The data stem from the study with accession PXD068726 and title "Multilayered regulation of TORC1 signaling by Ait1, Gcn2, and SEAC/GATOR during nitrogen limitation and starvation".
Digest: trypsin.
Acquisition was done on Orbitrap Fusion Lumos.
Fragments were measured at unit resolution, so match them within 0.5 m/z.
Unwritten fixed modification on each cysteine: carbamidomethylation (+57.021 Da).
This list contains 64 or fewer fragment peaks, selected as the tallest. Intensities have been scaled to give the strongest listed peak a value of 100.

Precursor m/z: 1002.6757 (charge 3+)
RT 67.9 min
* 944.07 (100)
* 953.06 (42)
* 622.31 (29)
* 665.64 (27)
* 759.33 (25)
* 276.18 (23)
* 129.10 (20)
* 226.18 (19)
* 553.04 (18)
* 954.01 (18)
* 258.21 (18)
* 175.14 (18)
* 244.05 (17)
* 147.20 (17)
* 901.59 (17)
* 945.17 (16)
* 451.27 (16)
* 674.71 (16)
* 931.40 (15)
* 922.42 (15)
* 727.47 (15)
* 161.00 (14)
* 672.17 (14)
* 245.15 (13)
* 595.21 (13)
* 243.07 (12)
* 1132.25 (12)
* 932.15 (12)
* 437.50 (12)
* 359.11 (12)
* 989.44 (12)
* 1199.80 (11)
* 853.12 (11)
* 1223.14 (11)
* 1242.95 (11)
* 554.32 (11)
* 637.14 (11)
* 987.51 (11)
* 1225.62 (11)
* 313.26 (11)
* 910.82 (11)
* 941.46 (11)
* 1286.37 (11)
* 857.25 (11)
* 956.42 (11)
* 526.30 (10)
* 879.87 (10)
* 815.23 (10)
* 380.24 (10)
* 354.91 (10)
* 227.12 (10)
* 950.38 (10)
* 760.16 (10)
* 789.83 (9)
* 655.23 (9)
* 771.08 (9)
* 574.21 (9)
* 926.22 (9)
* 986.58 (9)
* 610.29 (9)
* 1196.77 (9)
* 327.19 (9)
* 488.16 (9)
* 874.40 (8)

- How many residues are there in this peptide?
  Residue count: 25.

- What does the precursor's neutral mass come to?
  The m/z less the proton mass (1.00728), all multiplied by 3, is 3005.005 Da.

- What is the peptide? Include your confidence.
  GMNQS(ph)ENDDDENNDEDDDDHGNFER
Estimated confidence: 99%

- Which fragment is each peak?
  * 622.31 = y5
* 759.33 = y6
* 226.18 = y3 2+
* 175.14 = y1
* 451.27 = y3
* 161.00 = a2
* 989.44 = y8
* 910.82 = y15 2+
* 956.42 = b8
* 380.24 = y6 2+
* 760.16 = y6 M+1
* 610.29 = y10 2+
* 874.40 = y7